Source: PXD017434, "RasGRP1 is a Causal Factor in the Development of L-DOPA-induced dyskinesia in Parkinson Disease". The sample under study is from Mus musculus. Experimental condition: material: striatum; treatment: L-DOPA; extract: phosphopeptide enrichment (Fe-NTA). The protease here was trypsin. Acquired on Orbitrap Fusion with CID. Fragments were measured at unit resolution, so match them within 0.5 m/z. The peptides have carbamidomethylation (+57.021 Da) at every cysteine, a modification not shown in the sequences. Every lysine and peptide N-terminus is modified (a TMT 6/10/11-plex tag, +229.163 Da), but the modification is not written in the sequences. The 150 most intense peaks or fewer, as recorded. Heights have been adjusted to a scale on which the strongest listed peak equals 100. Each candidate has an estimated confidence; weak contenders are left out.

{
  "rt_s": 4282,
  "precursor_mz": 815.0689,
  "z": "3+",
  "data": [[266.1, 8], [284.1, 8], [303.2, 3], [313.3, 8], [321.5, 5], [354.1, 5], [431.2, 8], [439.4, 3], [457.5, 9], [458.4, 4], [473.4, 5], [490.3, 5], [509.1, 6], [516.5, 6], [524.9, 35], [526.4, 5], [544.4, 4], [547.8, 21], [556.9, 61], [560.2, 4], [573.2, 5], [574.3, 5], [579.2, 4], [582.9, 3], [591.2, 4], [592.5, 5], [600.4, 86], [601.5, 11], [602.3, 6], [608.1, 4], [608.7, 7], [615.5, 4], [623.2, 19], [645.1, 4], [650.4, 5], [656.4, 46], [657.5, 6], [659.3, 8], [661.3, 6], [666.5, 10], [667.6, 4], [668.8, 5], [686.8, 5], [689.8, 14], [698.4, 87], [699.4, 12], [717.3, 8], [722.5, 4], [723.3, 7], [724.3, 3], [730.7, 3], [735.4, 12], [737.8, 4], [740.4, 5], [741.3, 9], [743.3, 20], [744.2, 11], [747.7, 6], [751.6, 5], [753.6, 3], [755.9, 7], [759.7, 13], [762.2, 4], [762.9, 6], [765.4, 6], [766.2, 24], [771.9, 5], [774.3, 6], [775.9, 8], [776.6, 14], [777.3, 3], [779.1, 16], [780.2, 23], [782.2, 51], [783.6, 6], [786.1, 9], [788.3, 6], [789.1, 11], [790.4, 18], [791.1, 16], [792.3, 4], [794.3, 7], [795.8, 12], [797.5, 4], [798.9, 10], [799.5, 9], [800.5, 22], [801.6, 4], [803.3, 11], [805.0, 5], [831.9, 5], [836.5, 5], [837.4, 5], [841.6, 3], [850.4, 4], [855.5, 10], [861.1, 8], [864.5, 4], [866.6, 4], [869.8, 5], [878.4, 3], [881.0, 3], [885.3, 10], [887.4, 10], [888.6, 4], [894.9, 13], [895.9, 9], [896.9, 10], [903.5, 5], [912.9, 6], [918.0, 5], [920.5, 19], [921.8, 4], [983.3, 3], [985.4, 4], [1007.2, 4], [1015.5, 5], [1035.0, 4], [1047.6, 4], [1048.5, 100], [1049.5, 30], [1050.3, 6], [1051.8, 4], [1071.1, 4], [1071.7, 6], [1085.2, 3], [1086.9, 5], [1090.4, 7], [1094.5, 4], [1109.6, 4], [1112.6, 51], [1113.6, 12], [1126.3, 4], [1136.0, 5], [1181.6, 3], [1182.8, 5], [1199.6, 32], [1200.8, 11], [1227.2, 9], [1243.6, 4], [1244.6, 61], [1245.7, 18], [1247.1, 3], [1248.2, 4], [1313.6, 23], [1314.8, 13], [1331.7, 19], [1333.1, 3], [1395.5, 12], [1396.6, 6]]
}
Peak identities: 303.2 -> y2 +QR, 431.2 -> y3 +Q, 656.4 -> y5 +PQ, 743.3 -> y6 +S, 800.5 -> y7 +G, 887.4 -> y8 +S, 1015.5 -> y9 +Q, 1112.6 -> y10 +P, 556.9 -> y10²⁺, 1199.6 -> y11 +S, 600.4 -> y11²⁺, 698.4 -> y13²⁺ +PV, 735.4 -> b4, 920.5 -> b6 +GQ, 1048.5 -> b7 +Q, 1244.6 -> b9 +PV, 1331.7 -> b10 +S, 666.5 -> b10²⁺, 779.1 -> b12²⁺ +PQ, 894.9 -> b15²⁺ +SGS, 547.8 -> y10-H2O²⁺, 717.3 -> b4-H2O, 1047.6 -> b8-H3PO4, 1313.6 -> b10-H2O, 782.2 -> prec-H3PO4³⁺, 657.5 -> y5 iso1, 744.2 -> y6 iso1, 801.6 -> y7 iso1, 1049.5 -> b7 iso1, 1113.6 -> y10 iso1, 1245.7 -> b9 iso1, 1314.8 -> b10-H2O iso1
Best candidate: LS(+79.97)PQGQQPVSPQSGSPQQQR
Estimated probability: 99%
Chemical formula: C96[13C]4H165N31[15N]O37P
Calculated monoisotopic mass: 2442.1856 Da
Mass error: -0.3 ppm
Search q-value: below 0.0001
From protein: Synapsin-3 (Syn3, Q8JZP2)
Residues the ladder does not order: L1-Q4, G5-Q6, P8-V9, P16-Q17, Q19-R20